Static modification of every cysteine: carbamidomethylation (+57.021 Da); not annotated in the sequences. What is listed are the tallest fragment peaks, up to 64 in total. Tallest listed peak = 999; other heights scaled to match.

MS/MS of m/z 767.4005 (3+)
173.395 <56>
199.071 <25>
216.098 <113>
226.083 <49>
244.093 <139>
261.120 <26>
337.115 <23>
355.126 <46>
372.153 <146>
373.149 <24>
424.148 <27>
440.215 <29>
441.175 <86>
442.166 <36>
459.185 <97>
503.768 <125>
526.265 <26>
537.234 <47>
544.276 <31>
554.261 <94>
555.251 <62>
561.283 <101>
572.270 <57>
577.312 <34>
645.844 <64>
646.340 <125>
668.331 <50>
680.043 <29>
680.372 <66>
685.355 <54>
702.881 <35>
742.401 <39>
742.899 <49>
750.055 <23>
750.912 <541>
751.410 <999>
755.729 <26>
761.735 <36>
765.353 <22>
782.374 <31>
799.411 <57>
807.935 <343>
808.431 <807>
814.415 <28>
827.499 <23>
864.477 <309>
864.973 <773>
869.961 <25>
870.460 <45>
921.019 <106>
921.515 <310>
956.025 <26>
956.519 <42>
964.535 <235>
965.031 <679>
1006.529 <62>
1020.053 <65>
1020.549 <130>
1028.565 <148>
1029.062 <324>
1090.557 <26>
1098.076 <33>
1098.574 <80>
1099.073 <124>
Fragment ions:
577.31,y5
1006.53,y8 +CIR
503.77,y8²⁺
561.28,y9²⁺ +N(deam)
646.34,y11²⁺ +GI
702.88,y12²⁺ +I
751.41,y13²⁺ +P
808.43,y14²⁺ +N
864.97,y15²⁺ +L
921.52,y16²⁺ +L
965.03,y17²⁺ +S
1029.06,y18²⁺ +Q
244.09,b2 +NE
372.15,b3 +Q
459.19,b4 +S
572.27,b5 +L
685.36,b6 +L
742.40,y13-H2O²⁺
742.90,y13-NH3²⁺
799.41,y14-H2O²⁺
956.03,y17-H2O²⁺
956.52,y17-NH3²⁺
1020.05,y18-H2O²⁺
1020.55,y18-NH3²⁺
226.08,b2-H2O
355.13,b3-NH3
441.18,b4-H2O
442.17,b4-NH3
554.26,b5-H2O
555.25,b5-NH3
668.33,b6-NH3
782.37,b7-NH3
216.10,a2
544.28,a5
761.74,p-NH3³⁺
Candidates, best first: {"NEQSLLNPIGIN(deam)CIRPFGTR": "confident"}
Modified residues: deamidation on N12 | Elemental formula: C99H162N30O31S | Mass error: +2.3 ppm | Explained intensity: 70% | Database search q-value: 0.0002 | Source protein: Phage tail sheath protein (FEAC_28460, A0A0D8FR14) | Measured neutral mass: 2299.180 Da

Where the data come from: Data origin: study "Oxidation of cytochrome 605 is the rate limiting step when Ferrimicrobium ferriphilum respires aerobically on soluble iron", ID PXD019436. The sample derives from Ferrimicrobium acidiphilum DSM 19497. Experimental condition: run type: fraction series; strain: DSM 19497; material: cells; fraction: basic reverse phase fraction 03. Protein cleavage by trypsin. These are HCD spectra acquired on Orbitrap Fusion.